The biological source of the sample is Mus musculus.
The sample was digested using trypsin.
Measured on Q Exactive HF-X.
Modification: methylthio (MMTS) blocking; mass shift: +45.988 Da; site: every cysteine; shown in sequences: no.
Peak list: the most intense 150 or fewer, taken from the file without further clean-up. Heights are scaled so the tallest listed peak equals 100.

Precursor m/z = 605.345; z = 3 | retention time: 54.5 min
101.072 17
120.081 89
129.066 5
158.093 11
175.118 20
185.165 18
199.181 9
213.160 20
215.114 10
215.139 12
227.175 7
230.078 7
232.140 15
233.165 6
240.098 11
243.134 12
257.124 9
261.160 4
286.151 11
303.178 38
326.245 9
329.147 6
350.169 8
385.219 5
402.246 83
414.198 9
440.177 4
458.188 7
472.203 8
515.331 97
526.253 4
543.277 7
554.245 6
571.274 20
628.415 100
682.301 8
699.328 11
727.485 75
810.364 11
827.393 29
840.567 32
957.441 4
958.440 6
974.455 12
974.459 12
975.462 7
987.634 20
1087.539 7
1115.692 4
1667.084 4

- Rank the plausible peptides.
  IEDNVQQFLVLLVAGR
How sure: secure
Runners-up: nothing close

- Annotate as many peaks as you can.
  y1	175.118
y2	232.140
y3	303.178
y4	402.246
y5	515.331
y6	628.415
y7	727.485
y8	840.567
y9	987.634
y10	1115.692
b2	243.134
b4	472.203
b5	571.274
b6	699.328
b7	827.393
b8	974.459
b9	1087.539
y1-NH3	158.093
y2-NH3	215.114
y3-NH3	286.151
y4-NH3	385.219
b5-NH3	554.245
b6-NH3	682.301
b7-NH3	810.364
b8-NH3	957.441
a2	215.139
a5	543.277
int. AG	129.066
int. LV-CO	185.165
int. LL-CO	199.181
int. LV	213.160
int. LL	227.175
int. DN	230.078
int. FL-CO	233.165
int. QQ	257.124
int. FL	261.160
int. LVL	326.245
int. DNV	329.147
int. EDNV	458.188
Imm-Q	101.072
Imm-F	120.081
b8 isotope	975.462